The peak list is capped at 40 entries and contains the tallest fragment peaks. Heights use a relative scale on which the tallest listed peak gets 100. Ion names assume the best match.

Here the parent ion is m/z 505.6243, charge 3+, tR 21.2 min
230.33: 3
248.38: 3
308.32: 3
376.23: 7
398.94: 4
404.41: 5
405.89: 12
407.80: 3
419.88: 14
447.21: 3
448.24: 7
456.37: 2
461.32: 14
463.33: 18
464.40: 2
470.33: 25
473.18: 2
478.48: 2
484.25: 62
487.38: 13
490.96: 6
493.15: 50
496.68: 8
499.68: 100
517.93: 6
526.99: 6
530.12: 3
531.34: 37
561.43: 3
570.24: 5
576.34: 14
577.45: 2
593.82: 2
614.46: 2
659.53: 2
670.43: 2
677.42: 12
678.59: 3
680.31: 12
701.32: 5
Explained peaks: y1 (376.23), y2 (463.33), y3 (576.34), y4 (677.42), y5^2 (407.80), y6^2 (493.15), b3 (531.34), b4 (701.32), b5^2 (419.88), b6^2 (470.33), b6-H2O^2 (461.32), parent-H2O^3 (499.68), y2 isotope (464.40), y3 isotope (577.45), y4 isotope (678.59)
Shortlist:
1) [TMT6plex]-EGDK[Acetyl]HTLSK[TMT6plex], confident
Mods: a TMT 6/10/11-plex tag on the N-terminus, acetylation on K4 and a TMT 6/10/11-plex tag on K9
Elemental formula: C60[13C]8H113N15[15N]2O21
Matched intensity: 63%
From protein: Protein S100-A6 (S100A6, P06703)
Location: 23-31
Species: Homo sapiens
Neutral mass: 1513.851 Da

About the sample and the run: Origin (species): Homo sapiens. The sample: material: cells; health: high grade serous ovarian cancer; extract: acetyl-lysine peptide enrichment (acetylome); multiplexed conditions: cell line pairs (platinum-sensitive and resistant), carboplatin 8 h, 24 h or vehicle, plus bridge channel. Enzyme: trypsin. Note that the data were acquired on Orbitrap Fusion with CID fragmentation. Fragments were measured at unit resolution, so match them within 0.5 m/z.